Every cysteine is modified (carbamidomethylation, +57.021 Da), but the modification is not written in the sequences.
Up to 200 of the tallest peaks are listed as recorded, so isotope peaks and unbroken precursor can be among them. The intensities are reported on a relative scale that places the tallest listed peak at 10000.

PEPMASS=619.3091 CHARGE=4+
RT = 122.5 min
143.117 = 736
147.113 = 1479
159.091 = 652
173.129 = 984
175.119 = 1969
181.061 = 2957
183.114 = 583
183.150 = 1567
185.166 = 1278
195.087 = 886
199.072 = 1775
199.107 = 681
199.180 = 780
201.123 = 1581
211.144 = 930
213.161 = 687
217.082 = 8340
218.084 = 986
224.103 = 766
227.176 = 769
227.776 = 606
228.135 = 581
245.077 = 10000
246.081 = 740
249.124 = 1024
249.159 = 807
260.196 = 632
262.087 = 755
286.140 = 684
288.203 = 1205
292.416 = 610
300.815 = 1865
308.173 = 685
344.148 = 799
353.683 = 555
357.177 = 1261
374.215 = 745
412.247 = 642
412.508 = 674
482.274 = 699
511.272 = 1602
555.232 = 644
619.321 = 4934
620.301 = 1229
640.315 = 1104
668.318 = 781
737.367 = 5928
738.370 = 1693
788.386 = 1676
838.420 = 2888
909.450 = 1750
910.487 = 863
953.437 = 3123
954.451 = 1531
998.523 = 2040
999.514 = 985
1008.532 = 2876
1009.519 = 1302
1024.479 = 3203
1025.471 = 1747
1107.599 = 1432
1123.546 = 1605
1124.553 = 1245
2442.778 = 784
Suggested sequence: DEVTCVGHIIGAVVADTPEHAQR [firm]
Elemental formula: C104H168N32O36S; Calculated mass: 2473.2020 Da; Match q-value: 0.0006; Protein: Xanthine dehydrogenase/oxidase (Xdh, P22985)
What each peak is: 175.119 y1 | 374.215 y3 | 511.272 y4 | 640.315 y5 | 737.367 y6 | 838.420 y7 | 953.437 y8 | 1024.479 y9 | 1123.546 y10 | 245.077 b2 | 344.148 b3 | 217.082 a2 | 173.129 int(VT-28) | 183.114 int(VT-18) | 195.087 int(GH) | 199.107 int(TP) | 199.180 int(II-28) | 201.123 int(VT) | 227.176 int(II) | 228.135 int(GAV) | 262.087 int(TC) | 286.140 int(VAD) | 308.173 int(GHI) | 218.084 a2 iso1 | 246.081 b2 iso1 | 738.370 y6 iso1 | 1124.553 y10 iso1

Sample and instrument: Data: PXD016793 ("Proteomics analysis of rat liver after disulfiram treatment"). Taxonomy: Rattus norvegicus. Experimental condition: strain: Sprague-Dawley; material: liver; treatment: none (standard diet alone); dose: 0 mg/kg body weight; medium: standard diet; time: 12 weeks. The proteins were cleaved with trypsin. Which instrument and fragmentation? Q Exactive and HCD.